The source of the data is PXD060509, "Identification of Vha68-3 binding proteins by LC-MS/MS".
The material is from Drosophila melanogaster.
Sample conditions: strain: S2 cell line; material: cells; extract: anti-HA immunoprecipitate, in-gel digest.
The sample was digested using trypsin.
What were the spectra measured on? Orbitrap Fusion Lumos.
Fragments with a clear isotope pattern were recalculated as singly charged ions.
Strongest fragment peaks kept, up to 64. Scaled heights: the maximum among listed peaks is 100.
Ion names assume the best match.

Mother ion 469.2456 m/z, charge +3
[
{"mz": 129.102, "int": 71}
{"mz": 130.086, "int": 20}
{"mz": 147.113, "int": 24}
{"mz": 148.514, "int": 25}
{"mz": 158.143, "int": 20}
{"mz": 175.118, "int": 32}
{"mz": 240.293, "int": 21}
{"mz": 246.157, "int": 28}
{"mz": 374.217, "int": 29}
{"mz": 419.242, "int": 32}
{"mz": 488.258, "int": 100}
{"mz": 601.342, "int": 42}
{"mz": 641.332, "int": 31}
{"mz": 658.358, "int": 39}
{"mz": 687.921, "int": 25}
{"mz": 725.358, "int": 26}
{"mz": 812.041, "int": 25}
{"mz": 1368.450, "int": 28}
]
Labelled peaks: y(1) = 175.118, y(2) = 246.157, y(3) = 374.217, y(4) = 488.258, y(5) = 601.342, b(6) = 658.358, b(6)-NH3 = 641.332
Matches:
#1 KIQSSNM(ox)LNQAR, secure, 99%
PTMs: oxidation on M7; Monoisotopic mass: 1404.7143 Da; Mass error: +0.4 ppm; Share of listed intensity explained: 49%; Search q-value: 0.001; Protein match: V-type proton ATPase subunit E (Vha26, P54611); Organism: Drosophila melanogaster; Measured neutral mass: 1404.715 Da